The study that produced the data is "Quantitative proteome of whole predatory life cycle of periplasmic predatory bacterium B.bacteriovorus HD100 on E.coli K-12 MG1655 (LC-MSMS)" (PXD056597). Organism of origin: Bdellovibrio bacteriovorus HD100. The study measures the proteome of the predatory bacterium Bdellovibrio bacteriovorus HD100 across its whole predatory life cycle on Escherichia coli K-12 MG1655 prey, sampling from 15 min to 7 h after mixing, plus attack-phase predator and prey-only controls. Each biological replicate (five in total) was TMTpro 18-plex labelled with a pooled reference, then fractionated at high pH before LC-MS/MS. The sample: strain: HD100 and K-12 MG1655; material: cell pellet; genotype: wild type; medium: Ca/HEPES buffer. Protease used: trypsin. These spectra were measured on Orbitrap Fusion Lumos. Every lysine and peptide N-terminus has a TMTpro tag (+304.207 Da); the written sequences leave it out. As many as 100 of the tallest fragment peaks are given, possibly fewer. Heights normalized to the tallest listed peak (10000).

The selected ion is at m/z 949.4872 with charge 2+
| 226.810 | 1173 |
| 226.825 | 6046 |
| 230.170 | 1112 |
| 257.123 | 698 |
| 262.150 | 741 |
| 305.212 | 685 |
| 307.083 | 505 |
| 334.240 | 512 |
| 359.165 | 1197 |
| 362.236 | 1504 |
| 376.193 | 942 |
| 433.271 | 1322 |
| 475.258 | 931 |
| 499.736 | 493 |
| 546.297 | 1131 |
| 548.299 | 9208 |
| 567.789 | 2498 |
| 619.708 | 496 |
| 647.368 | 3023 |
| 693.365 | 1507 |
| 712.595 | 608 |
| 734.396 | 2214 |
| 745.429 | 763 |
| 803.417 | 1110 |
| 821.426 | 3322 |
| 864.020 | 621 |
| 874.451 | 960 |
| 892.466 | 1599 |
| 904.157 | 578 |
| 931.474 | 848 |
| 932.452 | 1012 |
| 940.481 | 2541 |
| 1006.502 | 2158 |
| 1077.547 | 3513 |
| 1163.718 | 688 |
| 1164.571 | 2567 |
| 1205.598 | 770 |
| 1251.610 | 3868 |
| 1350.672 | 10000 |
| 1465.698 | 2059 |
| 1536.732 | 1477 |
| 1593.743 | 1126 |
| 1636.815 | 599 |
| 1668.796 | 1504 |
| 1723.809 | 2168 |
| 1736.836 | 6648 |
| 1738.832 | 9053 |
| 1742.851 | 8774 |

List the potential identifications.
* GADVSSAGQGAFAVNSR (confidence 99%)

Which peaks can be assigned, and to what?
1350.672 (y14) | 548.299 (b3) | 1251.610 (y13) | 1077.547 (b9) | 821.426 (b6) | 647.368 (b4) | 1164.571 (y12) | 940.481 (p-H2O²⁺) | 734.396 (b5) | 1006.502 (y10) | 1465.698 (y15) | 892.466 (b7) | 693.365 (y6) | 362.236 (b1) | 1536.732 (y16) | 433.271 (b2) | 359.165 (y3-NH3) | 546.297 (y5) | 803.417 (b6-H2O) | 932.452 (y9-NH3) | 874.451 (b7-H2O) | 376.193 (y3) | 475.258 (y4) | 931.474 (b8-H2O) | 1205.598 (b11) | 262.150 (y2) | 257.123 (int(AGQ)) | 305.212 (cleaved tag) | 1636.815 (b15) | 334.240 (a1)

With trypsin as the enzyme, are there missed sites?
No missed cleavages.

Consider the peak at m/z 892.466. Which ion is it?
What appears at m/z 892.466 is b7, namely the first 7 residues (GADVSSA), charge 1+.

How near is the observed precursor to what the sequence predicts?
Calculated m/z: 949.4880; error: -0.8 ppm.

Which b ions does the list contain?
b1, b2, b3, b4, b5, b6, b7, b9, b11 and b15.